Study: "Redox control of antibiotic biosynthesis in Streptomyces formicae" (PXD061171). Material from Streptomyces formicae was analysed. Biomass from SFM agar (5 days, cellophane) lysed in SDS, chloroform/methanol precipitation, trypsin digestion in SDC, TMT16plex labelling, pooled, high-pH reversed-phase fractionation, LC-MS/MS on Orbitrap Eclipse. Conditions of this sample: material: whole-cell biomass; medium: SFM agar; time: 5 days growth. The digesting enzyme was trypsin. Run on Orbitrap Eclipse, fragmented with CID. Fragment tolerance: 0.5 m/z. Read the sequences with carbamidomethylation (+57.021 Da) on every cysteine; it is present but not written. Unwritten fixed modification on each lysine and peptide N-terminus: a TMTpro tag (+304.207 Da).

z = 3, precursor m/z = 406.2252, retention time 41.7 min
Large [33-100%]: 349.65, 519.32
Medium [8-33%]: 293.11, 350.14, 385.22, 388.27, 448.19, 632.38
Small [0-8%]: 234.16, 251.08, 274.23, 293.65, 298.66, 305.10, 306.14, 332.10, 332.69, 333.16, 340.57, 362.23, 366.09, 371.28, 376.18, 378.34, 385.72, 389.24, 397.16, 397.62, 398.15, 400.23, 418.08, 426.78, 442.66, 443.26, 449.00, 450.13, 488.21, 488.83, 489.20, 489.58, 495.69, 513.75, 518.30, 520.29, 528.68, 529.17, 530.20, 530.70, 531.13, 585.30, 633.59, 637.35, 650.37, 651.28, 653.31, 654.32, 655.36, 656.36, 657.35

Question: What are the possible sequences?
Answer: VDLHDGTR, 0.98

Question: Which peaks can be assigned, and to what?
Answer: 349.65 -> y6++, 519.32 -> b2, 448.19 -> y4, 293.11 -> y5++, 632.38 -> b3, 385.22 -> b4++, 520.29 -> b2 isotope, 333.16 -> y3, 442.66 -> b5++, 585.30 -> y5, 449.00 -> y4 isotope

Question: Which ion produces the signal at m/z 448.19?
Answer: The ion at m/z 448.19 is y4, corresponding to the last 4 residues (DGTR), charge 1+.

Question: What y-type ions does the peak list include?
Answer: y3, y4, y5 and y6.

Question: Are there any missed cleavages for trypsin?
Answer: Missed cleavages: none.